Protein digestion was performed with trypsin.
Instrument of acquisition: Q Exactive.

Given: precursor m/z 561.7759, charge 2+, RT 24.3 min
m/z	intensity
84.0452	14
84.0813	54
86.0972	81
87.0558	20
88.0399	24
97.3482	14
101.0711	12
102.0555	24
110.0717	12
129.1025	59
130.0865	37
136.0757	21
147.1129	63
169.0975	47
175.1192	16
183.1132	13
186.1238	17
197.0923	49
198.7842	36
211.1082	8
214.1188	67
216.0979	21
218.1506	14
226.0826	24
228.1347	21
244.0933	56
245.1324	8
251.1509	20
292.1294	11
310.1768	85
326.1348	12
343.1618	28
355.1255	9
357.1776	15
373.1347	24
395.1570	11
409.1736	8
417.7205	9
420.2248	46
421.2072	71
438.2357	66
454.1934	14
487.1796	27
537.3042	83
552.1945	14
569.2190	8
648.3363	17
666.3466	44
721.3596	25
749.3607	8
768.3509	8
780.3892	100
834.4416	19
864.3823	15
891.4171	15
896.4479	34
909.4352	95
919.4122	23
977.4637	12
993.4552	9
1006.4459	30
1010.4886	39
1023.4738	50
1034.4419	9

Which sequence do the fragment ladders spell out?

The precursor ion at m/z 561.7759 carries charge 2+, so its neutral mass is 1121.537 Da.

We read the y series from the C-terminus, starting from water plus a proton (19.018):
y1 147.1129: +128.0951 = K
y2 310.1768: +163.0639 = Y
y3 438.2357: +128.0589 = Q
y4 537.3042: +99.0685 = V
y5 666.3466: +129.0424 = E
y6 780.3892: +114.0426 = N
y7 909.4352: +129.0460 = E
y8 1023.4738: +114.0386 = N
What remains between the final y ion and the whole peptide (MH+)? 99.07 = V

b series, reading in from the N-terminus, initial value a proton (1.007):
b2 214.1188: +213.1115 = a gap that may be G + R, or N + V (this step gives no order)
b3 343.1618: +129.0430 = E

With a calculated mass of 1121.535 Da, VNENEVQYK is the matched peptide.

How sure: very high
Annotation:
E-18 immonium: 84.0452
K-17 immonium: 84.0813
N immonium: 87.0558
Q immonium: 101.0711
E immonium: 102.0555
y1-18: 129.1025
y1-17: 130.0865
Y immonium: 136.0757
y1: 147.1129
a2: 186.1238
b2-17: 197.0923
b2: 214.1188
internal NE-28: 216.0979
internal NE-18: 226.0826
internal VQ: 228.1347
internal NE: 244.0933
internal QY: 292.1294
y2: 310.1768
b3-17: 326.1348
b3: 343.1618
internal ENE-18: 355.1255
internal EVQ: 357.1776
internal ENE: 373.1347
y3-18: 420.2248
y3-17: 421.2072
y3: 438.2357
internal NENE: 487.1796
y4: 537.3042
b5-17: 569.2190
y5-18: 648.3363
y5: 666.3466
y6: 780.3892
y7-18: 891.4171
y7: 909.4352
y8-17: 1006.4459
y8: 1023.4738